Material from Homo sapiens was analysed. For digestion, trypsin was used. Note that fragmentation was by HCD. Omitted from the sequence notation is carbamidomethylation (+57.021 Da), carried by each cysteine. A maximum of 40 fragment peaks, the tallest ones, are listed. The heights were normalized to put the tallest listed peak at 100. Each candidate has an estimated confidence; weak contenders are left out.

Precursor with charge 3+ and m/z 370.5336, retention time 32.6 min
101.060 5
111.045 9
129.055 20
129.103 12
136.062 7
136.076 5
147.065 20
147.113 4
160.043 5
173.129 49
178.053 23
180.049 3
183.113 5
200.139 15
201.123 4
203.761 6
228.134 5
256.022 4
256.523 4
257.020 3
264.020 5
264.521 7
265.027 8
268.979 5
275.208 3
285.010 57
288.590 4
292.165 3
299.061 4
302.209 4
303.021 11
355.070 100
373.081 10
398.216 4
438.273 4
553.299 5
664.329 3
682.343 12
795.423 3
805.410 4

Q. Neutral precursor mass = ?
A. By the relation M = (m/z − 1.00728) × 3, M is 1108.579 Da.

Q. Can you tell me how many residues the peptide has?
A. Residues: 9.

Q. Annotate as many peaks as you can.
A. y1+ +K (147.113) | y2+ +K (275.208) | y3+ +Y (438.273) | y4+ +D (553.299) | y5+ +E (682.343) | y6+ +L (795.423) | y6++ (398.216) | b2+ +SL (201.123) | y1-H2O+ (129.103) | y5-H2O+ (664.329) | b2-H2O+ (183.113) | a2+ (173.129) | immonium Y (136.076)

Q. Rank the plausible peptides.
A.
1. SLNLEDYKK 99%

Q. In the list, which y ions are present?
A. y1, y2, y3, y4, y5 and y6.

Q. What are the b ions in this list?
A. b2.